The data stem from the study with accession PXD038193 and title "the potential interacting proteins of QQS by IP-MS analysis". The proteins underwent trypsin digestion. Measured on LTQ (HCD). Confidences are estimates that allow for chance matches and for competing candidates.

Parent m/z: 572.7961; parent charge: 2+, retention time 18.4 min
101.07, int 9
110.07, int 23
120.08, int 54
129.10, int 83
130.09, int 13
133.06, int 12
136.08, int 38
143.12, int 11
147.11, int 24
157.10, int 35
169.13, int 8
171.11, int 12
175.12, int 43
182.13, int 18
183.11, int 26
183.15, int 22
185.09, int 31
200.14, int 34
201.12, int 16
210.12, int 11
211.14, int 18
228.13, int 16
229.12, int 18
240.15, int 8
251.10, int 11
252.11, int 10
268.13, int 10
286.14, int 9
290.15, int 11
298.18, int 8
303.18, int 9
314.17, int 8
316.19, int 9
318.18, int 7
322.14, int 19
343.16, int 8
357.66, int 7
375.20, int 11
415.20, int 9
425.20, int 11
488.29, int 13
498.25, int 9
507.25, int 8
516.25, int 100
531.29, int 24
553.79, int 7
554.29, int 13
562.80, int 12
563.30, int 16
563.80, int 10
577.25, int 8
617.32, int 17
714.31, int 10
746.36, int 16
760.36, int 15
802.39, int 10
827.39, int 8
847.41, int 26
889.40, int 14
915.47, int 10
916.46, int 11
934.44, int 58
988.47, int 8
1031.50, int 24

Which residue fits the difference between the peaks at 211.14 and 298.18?
The residue matching the gap of 87.04 is serine (S), residue mass 87.03.

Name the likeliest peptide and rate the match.
IPSTEEIAER (prob. 0.99)

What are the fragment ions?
[(175.12, "y1"), (183.15, "a2"), (211.14, "b2"), (268.13, "int. PST-H2O"), (286.14, "int. PST"), (298.18, "b3"), (314.17, "int. EIA"), (375.20, "y3"), (415.20, "y7-H2O++"), (488.29, "y4"), (507.25, "y9-H2O++"), (516.25, "y9++"), (617.32, "y5"), (746.36, "y6"), (847.41, "y7"), (934.44, "y8"), (1031.50, "y9")]
Likely interfering peptide: GVVENDPTWK [z=2] - y1 147.11, b2 157.10, y4 531.29, y6 760.36, y7 889.40, y8 988.47